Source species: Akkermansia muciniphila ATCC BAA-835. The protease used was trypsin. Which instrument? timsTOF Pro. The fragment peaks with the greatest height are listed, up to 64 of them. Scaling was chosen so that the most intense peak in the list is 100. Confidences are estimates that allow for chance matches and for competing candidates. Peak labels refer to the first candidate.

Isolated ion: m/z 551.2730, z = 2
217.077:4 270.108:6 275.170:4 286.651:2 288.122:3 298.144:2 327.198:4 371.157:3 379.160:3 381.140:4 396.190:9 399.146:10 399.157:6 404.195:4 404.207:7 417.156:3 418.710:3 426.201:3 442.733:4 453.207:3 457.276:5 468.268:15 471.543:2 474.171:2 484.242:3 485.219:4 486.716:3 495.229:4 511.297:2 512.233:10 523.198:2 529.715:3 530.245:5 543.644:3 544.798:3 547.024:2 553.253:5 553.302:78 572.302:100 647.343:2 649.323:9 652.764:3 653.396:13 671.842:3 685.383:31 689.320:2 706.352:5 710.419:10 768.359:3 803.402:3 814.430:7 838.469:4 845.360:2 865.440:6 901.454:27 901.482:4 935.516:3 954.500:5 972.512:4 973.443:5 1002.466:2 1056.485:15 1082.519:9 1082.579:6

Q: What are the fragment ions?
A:
275.17,y3
404.21,y4
572.30,y6
286.65,y6++
685.38,y7
814.43,y8
901.45,y9
972.51,y10
288.12,b3
417.16,b4
530.25,b5
954.50,y10-H2O
270.11,b3-H2O
399.15,b4-H2O
512.23,b5-H2O

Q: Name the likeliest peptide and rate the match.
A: {"EASELPAEGAK": "high, 99%"}

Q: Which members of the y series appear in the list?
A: y3, y4, y6, y7, y8, y9 and y10.

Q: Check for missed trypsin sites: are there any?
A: None were missed.

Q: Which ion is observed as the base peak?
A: Peak m/z 572.302 -> y6: the last 6 residues (PAEGAK), charge 1+.